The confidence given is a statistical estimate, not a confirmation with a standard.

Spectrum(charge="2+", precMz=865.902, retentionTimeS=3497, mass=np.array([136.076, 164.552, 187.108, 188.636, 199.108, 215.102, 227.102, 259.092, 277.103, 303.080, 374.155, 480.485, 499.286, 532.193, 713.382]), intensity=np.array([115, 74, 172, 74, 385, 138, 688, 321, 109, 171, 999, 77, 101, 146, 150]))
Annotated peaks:
277.103 → y(2) +EE
374.155 → y(3) +P
215.102 → b(2) +DV
532.193 → b(5) +SDD
259.092 → y(2)-H2O
187.108 → a(2)
199.108 → int. PE-CO
227.102 → int. PE
Possible sequences: {"DVSDDIKAGEIDVPEE": "fairly confident, 90%"}
Modified residues: none
Chemical formula: C72H115N17O32
Calculated monoisotopic mass: 1729.7894 Da
Matched intensity: 80%
Bond coverage: 4 of 15
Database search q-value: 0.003
Source protein: 60S ribosomal protein L12 (RPL12, A0A229WD16)
Position in protein: 150-165
Species: Aspergillus fumigatus
Precursor neutral mass: 1729.789 Da
Stretches of unproven order: D1-V2, S3-D5, I6-V13

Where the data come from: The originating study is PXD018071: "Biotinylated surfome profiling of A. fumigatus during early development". Species: Aspergillus fumigatus CEA10. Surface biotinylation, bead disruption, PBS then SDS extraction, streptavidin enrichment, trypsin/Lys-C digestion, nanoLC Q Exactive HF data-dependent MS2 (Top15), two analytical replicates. Sample details: strain: CEA10; extract: SDS buffer extract. The protease used was trypsin. Instrument used: Q Exactive HF.